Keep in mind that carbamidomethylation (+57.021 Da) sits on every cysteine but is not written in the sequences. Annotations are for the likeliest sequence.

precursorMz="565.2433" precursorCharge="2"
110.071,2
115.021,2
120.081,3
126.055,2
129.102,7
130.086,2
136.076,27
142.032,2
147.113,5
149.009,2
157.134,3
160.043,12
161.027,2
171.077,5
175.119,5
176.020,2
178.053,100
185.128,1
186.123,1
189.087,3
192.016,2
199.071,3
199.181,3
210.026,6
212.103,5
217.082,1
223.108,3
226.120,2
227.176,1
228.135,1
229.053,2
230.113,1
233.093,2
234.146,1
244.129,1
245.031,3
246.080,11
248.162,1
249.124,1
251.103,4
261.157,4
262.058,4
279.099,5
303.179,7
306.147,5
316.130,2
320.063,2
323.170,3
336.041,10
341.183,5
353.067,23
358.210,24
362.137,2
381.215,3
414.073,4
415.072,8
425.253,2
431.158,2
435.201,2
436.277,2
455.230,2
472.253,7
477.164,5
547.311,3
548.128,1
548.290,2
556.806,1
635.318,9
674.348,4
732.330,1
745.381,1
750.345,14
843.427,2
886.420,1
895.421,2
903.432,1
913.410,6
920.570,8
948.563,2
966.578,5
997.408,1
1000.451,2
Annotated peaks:
129.102: y1-H2O
130.086: y1-NH3
136.076: imm(Y)
147.113: y1
189.087: a2
199.071: b2-H2O
217.082: b2
244.129: y2-NH3
261.157: y2
341.183: y3-NH3
358.210: y3
362.137: b3-H2O
455.230: y4-NH3
472.253: y4
477.164: b4-H2O
635.318: y5
732.330: y6-H2O
750.345: y6
913.410: y7
1000.451: y8
Suggested sequence: ESYDYNPNK
Posterior probability: 99%
Alternative assignments: n/a
Mods: none
Monoisotopic mass: 1128.4724 Da
Mass error: -0.3 ppm
Matched intensity: 29%
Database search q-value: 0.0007
Source protein: Polycomb protein EED (Eed, Q921E6)
Protein positions: 276-284
Organism: Mus musculus
Precursor neutral mass: 1128.472 Da
Order taken from the database: none

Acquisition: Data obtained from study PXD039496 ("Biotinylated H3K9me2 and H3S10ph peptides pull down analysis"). Source organism: Mus musculus. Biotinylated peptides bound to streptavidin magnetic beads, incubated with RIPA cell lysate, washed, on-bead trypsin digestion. enzyme=trypsin. The data come from Orbitrap Fusion Lumos. Processing: isotope clusters collapsed and converted to charge 1; other peaks left as measured.